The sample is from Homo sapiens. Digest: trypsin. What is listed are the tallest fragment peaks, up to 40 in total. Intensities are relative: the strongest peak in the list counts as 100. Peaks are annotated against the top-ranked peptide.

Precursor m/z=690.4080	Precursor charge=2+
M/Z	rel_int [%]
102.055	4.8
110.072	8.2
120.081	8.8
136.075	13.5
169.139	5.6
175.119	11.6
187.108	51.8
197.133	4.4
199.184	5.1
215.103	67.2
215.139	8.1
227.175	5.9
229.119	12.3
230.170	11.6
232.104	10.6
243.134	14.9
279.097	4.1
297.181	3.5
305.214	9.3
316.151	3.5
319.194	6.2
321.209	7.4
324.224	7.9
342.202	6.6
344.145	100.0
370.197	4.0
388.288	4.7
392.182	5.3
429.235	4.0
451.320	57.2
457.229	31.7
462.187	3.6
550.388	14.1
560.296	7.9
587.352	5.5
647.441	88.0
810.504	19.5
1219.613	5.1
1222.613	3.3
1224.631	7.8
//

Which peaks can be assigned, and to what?
451.320 y(1), 550.388 y(2), 647.441 y(3), 810.504 y(4), 215.103 b(2), 344.145 b(3), 457.229 b(4), 187.108 a(2), 316.151 a(3), 429.235 a(4), 215.139 EL-CO internal, 227.175 LL internal, 229.119 VE internal, 243.134 EL internal, 342.202 VEL internal, 102.055 imm. E, 136.075 imm. Y, 305.214 intact tag

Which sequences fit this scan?
DVELLYPVK(+304.21)
Probability: 0.99
Lower-ranked matches: nothing close

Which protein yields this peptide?
Epoxide hydrolase 1 (EPHX1, P07099), residues 278 to 286.

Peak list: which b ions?
b2, b3 and b4.